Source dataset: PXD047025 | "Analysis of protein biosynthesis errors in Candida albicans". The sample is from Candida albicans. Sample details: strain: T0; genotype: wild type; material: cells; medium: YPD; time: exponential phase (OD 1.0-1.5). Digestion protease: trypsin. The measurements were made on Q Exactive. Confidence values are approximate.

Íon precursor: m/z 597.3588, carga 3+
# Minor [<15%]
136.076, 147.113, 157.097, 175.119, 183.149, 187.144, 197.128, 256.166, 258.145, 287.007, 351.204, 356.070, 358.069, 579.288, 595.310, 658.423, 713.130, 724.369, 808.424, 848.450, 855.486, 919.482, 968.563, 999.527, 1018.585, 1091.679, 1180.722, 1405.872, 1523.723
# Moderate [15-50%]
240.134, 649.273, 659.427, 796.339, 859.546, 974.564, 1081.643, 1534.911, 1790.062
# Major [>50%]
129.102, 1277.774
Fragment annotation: 147.11 = y1 +K | 855.49 = y8 | 968.56 = y9 +L | 1081.64 = y10 +L | 1180.72 = y11 +V | 1277.77 = y12 +P | 1405.87 = y13 +K | 1534.91 = y14 +E | 157.10 = b2 +GV | 256.17 = b3 +V | 129.10 = a2 | 1790.06 = precursor | 197.13 = internal PV | 240.13 = internal EK-H2O | 258.15 = internal EK
Peptide call: GVVEKPVLLGRPGNNLK (99%)
PTMs: none | Molecular formula: C80H140N24O22 | Calculated mass: 1789.0574 Da | Error: -1.6 ppm | Intensity explained: 52% | Protein: Obg-like ATPase 1 (YBN5, A0A1D8PDE8) | Residues: 7-23 | Measured neutral mass: 1789.055 Da | Residues whose order the peaks leave open: G1-V2, G10-L16